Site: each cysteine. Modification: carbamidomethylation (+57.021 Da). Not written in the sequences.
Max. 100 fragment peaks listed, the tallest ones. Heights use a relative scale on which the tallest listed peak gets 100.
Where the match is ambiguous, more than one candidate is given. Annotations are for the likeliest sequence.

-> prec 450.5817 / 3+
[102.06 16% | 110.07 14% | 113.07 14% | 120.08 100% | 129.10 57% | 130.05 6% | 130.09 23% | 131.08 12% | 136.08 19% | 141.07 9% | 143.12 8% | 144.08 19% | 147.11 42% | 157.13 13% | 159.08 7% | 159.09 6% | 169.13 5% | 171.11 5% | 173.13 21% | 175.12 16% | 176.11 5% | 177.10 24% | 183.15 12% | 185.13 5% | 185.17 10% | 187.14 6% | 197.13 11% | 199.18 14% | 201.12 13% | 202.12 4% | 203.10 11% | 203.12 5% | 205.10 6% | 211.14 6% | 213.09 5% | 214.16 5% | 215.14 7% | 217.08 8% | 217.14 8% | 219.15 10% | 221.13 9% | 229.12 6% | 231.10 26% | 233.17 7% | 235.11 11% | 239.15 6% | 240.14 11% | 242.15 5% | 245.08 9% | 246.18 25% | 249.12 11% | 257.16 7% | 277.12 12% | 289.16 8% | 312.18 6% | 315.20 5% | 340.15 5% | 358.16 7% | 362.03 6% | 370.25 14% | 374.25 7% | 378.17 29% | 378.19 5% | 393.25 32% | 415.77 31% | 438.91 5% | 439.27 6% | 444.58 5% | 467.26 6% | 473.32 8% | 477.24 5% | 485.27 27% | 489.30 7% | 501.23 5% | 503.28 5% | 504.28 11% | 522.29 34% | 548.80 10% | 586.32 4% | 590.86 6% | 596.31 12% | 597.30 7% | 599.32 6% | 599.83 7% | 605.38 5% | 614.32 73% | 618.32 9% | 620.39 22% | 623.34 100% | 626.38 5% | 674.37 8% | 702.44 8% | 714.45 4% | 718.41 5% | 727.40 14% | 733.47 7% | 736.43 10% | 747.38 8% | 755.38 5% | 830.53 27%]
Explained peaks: y1 +K = 147.11, y2 +V = 246.18, y3 +F = 393.25, y3++ = 197.13, y4 +E = 522.29, y5 +T = 623.34, y5++ = 312.18, y6 +L = 736.43, b2 +KQ = 257.16, b3 +I = 370.25, b4 +D = 485.27, b5 +E = 614.32, b6 +L = 727.40, y1-H2O = 129.10, y1-NH3 = 130.09, y4-H2O = 504.28, y6-H2O = 718.41, b2-H2O = 239.15, b2-NH3 = 240.14, b4-H2O = 467.26, b5-H2O = 596.31, b5-NH3 = 597.30, a5 = 586.32, precursor-H2O+++ = 444.58, internal LT-CO = 187.14, internal ID-CO = 201.12, internal TE-CO = 203.10, internal TE-H2O = 213.09, internal QI-CO = 214.16, internal LT = 215.14, internal DE-CO = 217.08, internal ID = 229.12, internal TE = 231.10, internal QI = 242.15, internal DE = 245.08, internal EF-CO = 249.12, internal EF = 277.12, internal IDE-H2O = 340.15, internal IDE = 358.16, internal TEF = 378.17, internal TEFV = 477.24, imm. E = 102.06, imm. F = 120.08
Call: KQIDELTEFVK (prob. 99%)
Mods: none
Formula: C61H100N14O20
Calculated monoisotopic mass: 1348.7238 Da
Share of listed intensity explained: 60%
Observed mass: 1348.723 Da
Residues whose order the peaks leave open: K1-Q2

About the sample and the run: Proteins extracted from anaerobic cultures, FASP trypsin digestion (30 kDa filters), desalted; 1 µg peptides on XSelect CSH C18 nanoLC, 90 min gradient, Orbitrap Fusion DDA, HCD MS2 at 30,000 resolution, 5 m/z isolation window. Sample details: organism: mouse cecal microbiota; treatment: 100% U-13C glucose labelling; medium: deoxygenated M9 medium with 0.3 g/L sodium thioglycolate; setting: anaerobic incubation. The peptides come from proteins digested with trypsin. Precursors were fragmented using HCD; instrument: Orbitrap Fusion Lumos.